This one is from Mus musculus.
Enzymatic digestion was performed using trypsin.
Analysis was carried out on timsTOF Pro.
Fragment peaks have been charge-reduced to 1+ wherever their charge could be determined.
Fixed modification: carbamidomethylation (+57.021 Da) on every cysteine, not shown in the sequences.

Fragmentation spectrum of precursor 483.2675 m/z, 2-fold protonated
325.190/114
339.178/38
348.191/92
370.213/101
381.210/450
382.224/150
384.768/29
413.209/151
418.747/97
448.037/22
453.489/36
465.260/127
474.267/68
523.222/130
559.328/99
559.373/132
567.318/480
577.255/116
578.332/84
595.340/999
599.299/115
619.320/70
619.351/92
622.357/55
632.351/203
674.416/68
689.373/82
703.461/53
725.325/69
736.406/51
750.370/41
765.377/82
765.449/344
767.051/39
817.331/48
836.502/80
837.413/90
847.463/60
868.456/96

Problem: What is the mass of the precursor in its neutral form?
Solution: Result 964.520 Da; calc: (m/z − 1.00728) × 2.

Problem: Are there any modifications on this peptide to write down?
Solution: Yes, this peptide has hydroxyisobutyrylation on K5.

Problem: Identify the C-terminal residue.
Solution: K (lysine).

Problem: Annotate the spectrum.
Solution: y(3) = 381.210, y(7)²⁺ = 418.747, precursor-H2O²⁺ = 474.267, b(5)-H2O = 567.318, y(4) = 595.340, y(6) = 765.449, y(7) = 836.502

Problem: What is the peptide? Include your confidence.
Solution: EAGLK[hydroxyisobutyryl]FSK
Confidence: 90%
Could also be: -

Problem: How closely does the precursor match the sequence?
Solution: The calculated m/z comes out at 483.2687, for an error of -2.6 ppm.